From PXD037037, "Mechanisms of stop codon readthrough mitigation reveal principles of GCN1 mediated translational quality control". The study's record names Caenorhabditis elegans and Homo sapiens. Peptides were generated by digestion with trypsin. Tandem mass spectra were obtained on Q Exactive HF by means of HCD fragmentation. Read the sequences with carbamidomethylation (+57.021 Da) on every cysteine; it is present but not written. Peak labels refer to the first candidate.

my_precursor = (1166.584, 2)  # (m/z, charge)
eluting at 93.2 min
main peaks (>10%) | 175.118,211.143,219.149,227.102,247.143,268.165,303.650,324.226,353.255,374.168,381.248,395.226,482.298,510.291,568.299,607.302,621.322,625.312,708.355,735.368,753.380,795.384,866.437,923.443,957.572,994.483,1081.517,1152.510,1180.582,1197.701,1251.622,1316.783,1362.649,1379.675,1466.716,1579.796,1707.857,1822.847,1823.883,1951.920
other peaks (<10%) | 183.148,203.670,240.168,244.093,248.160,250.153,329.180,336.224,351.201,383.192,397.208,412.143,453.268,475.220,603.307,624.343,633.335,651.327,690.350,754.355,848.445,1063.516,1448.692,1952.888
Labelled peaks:
| m/z | ion |
|---|---|
| 183.148 | int(PL-CO) |
| 211.143 | int(PL) |
| 227.102 | int(PE) |
| 240.168 | a3 |
| 244.093 | int(DGA) |
| 248.160 | y2 |
| 250.153 | b3-H2O |
| 268.165 | b3 |
| 324.226 | int(PLL) |
| 329.180 | int(LSQ) |
| 353.255 | a4 |
| 374.168 | int(PEF) |
| 381.248 | b4 |
| 395.226 | y3 |
| 453.268 | int(PLLE) |
| 475.220 | int(PEFT) |
| 482.298 | a5 |
| 510.291 | b5 |
| 568.299 | int(PLLED) |
| 603.307 | y5-H2O |
| 607.302 | b6-H2O |
| 621.322 | y5 |
| 625.312 | b6 |
| 690.350 | y14^2 |
| 708.355 | y6 |
| 735.368 | b8-H2O |
| 753.380 | b8 |
| 795.384 | y7 |
| 848.445 | b9-H2O |
| 866.437 | y8 |
| 923.443 | y9 |
| 994.483 | y10 |
| 1063.516 | y11-H2O |
| 1081.517 | y11 |
| 1180.582 | y12 |
| 1251.622 | y13 |
| 1362.649 | y14-NH3 |
| 1379.675 | y14 |
| 1448.692 | y15-H2O |
| 1466.716 | y15 |
| 1579.796 | y16 |
| 1707.857 | y18 |
| 1951.920 | y20 |
Candidate sequences:
* GPLLEDGALSQAVSAGASSPEFTK, 0.99
Molecular formula: C101H162N26O37
Explained intensity: 79%
Bond coverage: 18 of 23
Source protein: Protein FAM98A (FAM98A, Q8NCA5)
Location: 21-44
Organism: Homo sapiens
Stretches of unproven order: G1-L3, G7-A8, P20-E21, T23-K24